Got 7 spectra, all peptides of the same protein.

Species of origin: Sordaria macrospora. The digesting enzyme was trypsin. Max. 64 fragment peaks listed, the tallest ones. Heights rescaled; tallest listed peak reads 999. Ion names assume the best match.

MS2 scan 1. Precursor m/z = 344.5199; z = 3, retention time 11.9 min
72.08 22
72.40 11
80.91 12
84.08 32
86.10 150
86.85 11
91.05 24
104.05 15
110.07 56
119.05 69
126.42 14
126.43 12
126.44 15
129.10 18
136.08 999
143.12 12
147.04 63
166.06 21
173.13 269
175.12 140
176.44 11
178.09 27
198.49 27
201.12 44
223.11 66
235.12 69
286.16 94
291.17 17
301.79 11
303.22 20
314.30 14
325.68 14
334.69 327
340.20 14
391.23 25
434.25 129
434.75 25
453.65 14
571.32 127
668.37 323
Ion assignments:
* 136.08 = immonium Y
* 334.69 = y5 2+
* 668.37 = y5
* 173.13 = internal SL-CO
* 86.10 = immonium L/I
* 175.12 = y1
* 434.25 = y3
* 571.32 = y4
* 286.16 = y4 2+
* 235.12 = internal PH
* 223.11 = a2
* 110.07 = immonium H
* 201.12 = internal SL
* 84.08 = immonium K-NH3
* 434.75 = y7 2+
* 391.23 = y6 2+
* 303.22 = y2
* 104.05 = immonium M
First choice: YSLPHMKR, probability 0.99

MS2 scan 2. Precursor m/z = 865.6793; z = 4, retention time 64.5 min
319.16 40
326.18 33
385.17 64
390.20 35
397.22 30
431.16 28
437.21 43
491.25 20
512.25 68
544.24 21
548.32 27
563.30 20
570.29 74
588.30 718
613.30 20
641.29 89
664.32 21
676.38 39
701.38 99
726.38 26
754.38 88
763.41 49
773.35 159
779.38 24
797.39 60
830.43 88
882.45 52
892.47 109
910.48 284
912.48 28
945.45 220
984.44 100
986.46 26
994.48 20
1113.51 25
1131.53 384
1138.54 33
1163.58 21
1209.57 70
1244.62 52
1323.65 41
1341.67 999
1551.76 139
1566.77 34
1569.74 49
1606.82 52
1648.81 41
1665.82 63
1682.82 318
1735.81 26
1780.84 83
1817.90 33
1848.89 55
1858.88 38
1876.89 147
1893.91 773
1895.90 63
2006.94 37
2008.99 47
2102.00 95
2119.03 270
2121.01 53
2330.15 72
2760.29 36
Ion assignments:
* 1341.67 = y12
* 1893.91 = b17
* 588.30 = y6
* 1131.53 = y10
* 1682.82 = b15
* 910.48 = b8
* 2119.03 = b19
* 945.45 = y9
* 1876.89 = b17-NH3
* 892.47 = b8-H2O
* 701.38 = y7
* 2102.00 = b19-NH3
* 641.29 = internal PLWDE
* 830.43 = y8
* 754.38 = internal PLWDEI
* 570.29 = y6-H2O
* 512.25 = internal PLWD
* 385.17 = internal PTAD
* 2121.01 = y19-H2O
* 1244.62 = y11
* 763.41 = b7
* 437.21 = internal PNPQ
* 1323.65 = y12-H2O
* 319.16 = y3
* 676.38 = b6
* 390.20 = y4
* 1566.77 = y14
* 397.22 = internal PLW
* 431.16 = internal WDE
* 548.32 = b5
* 664.32 = b18 3+
* 544.24 = internal LWDE
* 491.25 = y5
First choice: IPVTHQSFPGKETEMPNPQPLWDEIPTADGK, probability 0.99

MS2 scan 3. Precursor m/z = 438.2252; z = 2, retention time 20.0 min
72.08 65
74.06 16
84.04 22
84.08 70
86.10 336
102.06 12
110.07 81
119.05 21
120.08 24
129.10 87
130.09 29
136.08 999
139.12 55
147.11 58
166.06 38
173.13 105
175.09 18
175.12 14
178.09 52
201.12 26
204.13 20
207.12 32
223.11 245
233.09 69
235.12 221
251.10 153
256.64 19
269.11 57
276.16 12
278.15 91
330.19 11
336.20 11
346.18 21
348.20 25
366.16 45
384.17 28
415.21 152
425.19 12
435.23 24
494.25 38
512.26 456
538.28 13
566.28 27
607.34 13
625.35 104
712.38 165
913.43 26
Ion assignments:
* 136.08 = immonium Y
* 512.26 = y4
* 86.10 = immonium L/I
* 223.11 = a2
* 235.12 = internal PH
* 712.38 = y6
* 251.10 = b2
* 415.21 = y3
* 173.13 = internal SL-CO
* 625.35 = y5
* 278.15 = y2
* 129.10 = y1-H2O
* 110.07 = immonium H
* 84.08 = immonium K-NH3
* 233.09 = b2-H2O
* 147.11 = y1
* 269.11 = internal HM
* 366.16 = internal PHM
* 494.25 = y4-H2O
* 207.12 = internal PH-CO
* 130.09 = y1-NH3
* 201.12 = internal SL
* 348.20 = internal LPH
* 435.23 = internal SLPH
* 346.18 = b3-H2O
* 256.64 = y4 2+
First choice: YSLPHMK, probability 0.99

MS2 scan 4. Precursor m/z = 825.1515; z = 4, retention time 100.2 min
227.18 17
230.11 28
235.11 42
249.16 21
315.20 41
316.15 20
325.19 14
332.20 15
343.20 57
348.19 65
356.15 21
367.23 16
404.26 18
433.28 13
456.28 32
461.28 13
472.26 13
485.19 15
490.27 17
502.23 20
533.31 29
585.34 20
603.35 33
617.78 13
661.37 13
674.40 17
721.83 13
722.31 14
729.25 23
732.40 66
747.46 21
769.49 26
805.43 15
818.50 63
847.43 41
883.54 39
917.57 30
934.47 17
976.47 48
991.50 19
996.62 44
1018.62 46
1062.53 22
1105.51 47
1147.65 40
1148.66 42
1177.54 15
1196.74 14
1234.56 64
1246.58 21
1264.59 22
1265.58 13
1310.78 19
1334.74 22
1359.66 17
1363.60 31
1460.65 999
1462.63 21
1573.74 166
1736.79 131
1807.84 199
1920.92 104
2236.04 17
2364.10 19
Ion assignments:
* 1460.65 = y12
* 1807.84 = y15
* 1573.74 = y13
* 1736.79 = y14
* 1920.92 = y16
* 732.40 = y6
* 348.19 = internal IAY
* 1234.56 = y10
* 343.20 = b4
* 976.47 = y8
* 1105.51 = y9
* 235.11 = internal AY
* 315.20 = a4
* 847.43 = y7
* 603.35 = b6
* 456.28 = b5
* 1363.60 = y11
* 533.31 = y4
* 230.11 = b3
* 1264.59 = b13
* 1062.53 = b11
* 356.15 = internal PEE
* 1246.58 = b13-H2O
* 585.34 = b6-H2O
* 2364.10 = y21
* 991.50 = b10
* 404.26 = y3
* 934.47 = b9
* 2236.04 = y19
* 674.40 = b7
* 1359.66 = b14-H2O
* 227.18 = internal IL
* 805.43 = b8
* 485.19 = internal PEEE
* 332.20 = internal LFA
* 1177.54 = b12
* 325.19 = b4-H2O
* 722.31 = y12-NH3 2+
* 721.83 = y12-H2O 2+
* 661.37 = y5
* 617.78 = y10 2+
* 461.28 = internal LIAY
First choice: ASAILFAMEGADSLIAYLPEEEEDAQETKR, probability 0.99
Probable second peptide in the scan: SDLWETVATITATIK, charge 2, m/z 824.94; its peaks: b3 316.15, b4 502.23, y7 747.46, y8 818.50, y10 1018.62, y11 1147.65

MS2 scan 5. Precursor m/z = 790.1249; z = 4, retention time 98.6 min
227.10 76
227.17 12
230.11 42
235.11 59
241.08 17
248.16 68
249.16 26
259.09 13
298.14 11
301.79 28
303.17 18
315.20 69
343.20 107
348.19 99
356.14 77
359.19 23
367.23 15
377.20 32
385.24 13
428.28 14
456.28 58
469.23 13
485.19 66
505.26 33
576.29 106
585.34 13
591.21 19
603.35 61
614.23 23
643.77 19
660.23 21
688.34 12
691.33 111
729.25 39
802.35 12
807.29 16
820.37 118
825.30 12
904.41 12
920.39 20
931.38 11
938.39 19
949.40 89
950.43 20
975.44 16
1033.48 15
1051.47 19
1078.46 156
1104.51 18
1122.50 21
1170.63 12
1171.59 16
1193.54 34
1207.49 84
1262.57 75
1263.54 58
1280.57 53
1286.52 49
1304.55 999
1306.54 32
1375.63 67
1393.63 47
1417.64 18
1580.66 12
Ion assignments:
* 1304.55 = y11
* 1078.46 = y9
* 820.37 = y7
* 691.33 = y6
* 343.20 = b4
* 576.29 = y5
* 348.19 = internal IAY
* 949.40 = y8
* 1207.49 = y10
* 356.14 = internal PEE
* 227.10 = internal PE
* 1262.57 = b13-H2O
* 315.20 = a4
* 248.16 = y2
* 1375.63 = b14-H2O
* 603.35 = b6
* 235.11 = internal AY
* 456.28 = b5
* 1280.57 = b13
* 1286.52 = y11-H2O
* 230.11 = b3
* 729.25 = internal PEEEED
* 1193.54 = b12
* 505.26 = y4
* 377.20 = y3
* 359.19 = y3-H2O
* 614.23 = internal PEEEE
* 643.77 = y11-H2O 2+
* 1417.64 = y12
* 1104.51 = y20 2+
* 241.08 = internal EE-H2O
* 428.28 = a5
* 469.23 = internal LPEE
* 259.09 = internal EE
* 585.34 = b6-H2O
* 385.24 = internal SAIL
* 227.17 = internal IL
* 802.35 = y7-H2O
First choice: ASAILFAM[Oxidation]EGADSLIAYLPEEEEDAQETK, probability 0.99

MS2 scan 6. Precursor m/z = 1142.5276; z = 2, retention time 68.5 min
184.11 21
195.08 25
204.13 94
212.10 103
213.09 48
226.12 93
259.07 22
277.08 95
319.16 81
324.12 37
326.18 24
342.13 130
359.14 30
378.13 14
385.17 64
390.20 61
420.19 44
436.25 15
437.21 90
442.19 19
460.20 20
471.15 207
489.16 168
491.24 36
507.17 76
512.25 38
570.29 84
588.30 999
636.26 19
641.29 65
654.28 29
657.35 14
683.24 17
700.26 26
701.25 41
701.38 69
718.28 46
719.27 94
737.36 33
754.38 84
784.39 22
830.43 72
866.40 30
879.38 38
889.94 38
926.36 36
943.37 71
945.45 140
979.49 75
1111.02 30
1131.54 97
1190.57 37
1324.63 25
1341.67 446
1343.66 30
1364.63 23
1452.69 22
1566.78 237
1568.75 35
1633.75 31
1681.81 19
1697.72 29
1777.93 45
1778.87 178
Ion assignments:
* 588.30 = y6
* 1341.67 = y12
* 1566.78 = y14
* 489.16 = b4-H2O
* 945.45 = y9
* 342.13 = b3-H2O
* 212.10 = internal PN
* 1131.54 = y10
* 277.08 = internal EM[Oxidation]
* 204.13 = y2
* 226.12 = internal PQ
* 437.21 = internal PNPQ
* 754.38 = internal PLWDEI
* 570.29 = y6-H2O
* 319.16 = y3
* 507.17 = b4
* 830.43 = y8
* 943.37 = b8
* 701.38 = y7
* 641.29 = internal PLWDE
* 385.17 = internal PTAD
* 390.20 = y4
* 213.09 = b2-H2O
* 718.28 = b6
* 701.25 = b6-NH3
* 512.25 = internal PLWD
* 491.24 = y5
* 926.36 = b8-NH3
* 737.36 = internal PQPLWD
* 359.14 = internal M[Oxidation]PN
* 654.28 = b6-CH4SO
* 700.26 = b6-H2O
* 1324.63 = y12-NH3
* 259.07 = internal EM[Oxidation]-H2O
* 1452.69 = y13-NH3
* 184.11 = internal PN-CO
* 442.19 = internal PTADG
* 436.25 = internal PQPL
* 378.13 = internal TEM[Oxidation]
First choice: ETEM[Oxidation]PNPQPLWDEIPTADGK, probability 0.99

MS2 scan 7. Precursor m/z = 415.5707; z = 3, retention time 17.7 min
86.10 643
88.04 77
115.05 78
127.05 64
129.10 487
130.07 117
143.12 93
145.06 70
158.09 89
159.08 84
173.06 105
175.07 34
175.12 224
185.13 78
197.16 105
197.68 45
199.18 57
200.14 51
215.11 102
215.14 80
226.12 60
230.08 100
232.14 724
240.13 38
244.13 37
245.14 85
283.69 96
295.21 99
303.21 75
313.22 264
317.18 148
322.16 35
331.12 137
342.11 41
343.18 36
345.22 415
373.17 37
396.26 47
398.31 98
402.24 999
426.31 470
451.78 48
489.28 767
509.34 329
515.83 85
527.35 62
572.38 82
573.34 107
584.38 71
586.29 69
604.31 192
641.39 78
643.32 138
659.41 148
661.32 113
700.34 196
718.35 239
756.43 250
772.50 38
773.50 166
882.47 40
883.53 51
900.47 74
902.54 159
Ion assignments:
* 402.24 = y4
* 489.28 = y5
* 232.14 = y2
* 86.10 = immonium L/I
* 426.31 = b4
* 345.22 = y3
* 509.34 = b5-H2O
* 313.22 = b3
* 756.43 = b8
* 718.35 = y8
* 175.12 = y1
* 700.34 = y8-H2O
* 604.31 = y6
* 643.32 = y7-H2O
* 331.12 = internal TGGD
* 661.32 = y7
* 173.06 = internal GD
* 215.11 = y2-NH3
* 230.08 = internal GGD
* 295.21 = b3-H2O
* 398.31 = a4
* 283.69 = b6-H2O 2+
* 158.09 = y1-NH3
* 245.14 = y5 2+
* 159.08 = internal TG
* 215.14 = internal IT
* 115.05 = internal GG
* 185.13 = internal AL
* 641.39 = b7
* 88.04 = immonium D
* 584.38 = b6
* 145.06 = internal SG
* 586.29 = y6-H2O
* 127.05 = internal SG-H2O
* 527.35 = b5
* 200.14 = b2
* 882.47 = b10-H2O
* 373.17 = internal DSGI
* 322.16 = y7-H2O 2+
First choice: KALITGGDSGIGR, probability 0.99

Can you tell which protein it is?
Oxidoreductase (SMACR_08481, A0A8S8ZJW1).

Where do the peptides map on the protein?
IPVTHQSFPGKETEMPNPQPLWDEIPTADGK (13-43), ETEMPNPQPLWDEIPTADGK (24-43), KALITGGDSGIGR (57-69), ASAILFAMEGADSLIAYLPEEEEDAQETK (70-98), ASAILFAMEGADSLIAYLPEEEEDAQETKR (70-99), YSLPHMK (177-183), YSLPHMKR (177-184).

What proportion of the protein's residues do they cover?
Of the 300 residues in the protein, the peptides cover 82, or 27%.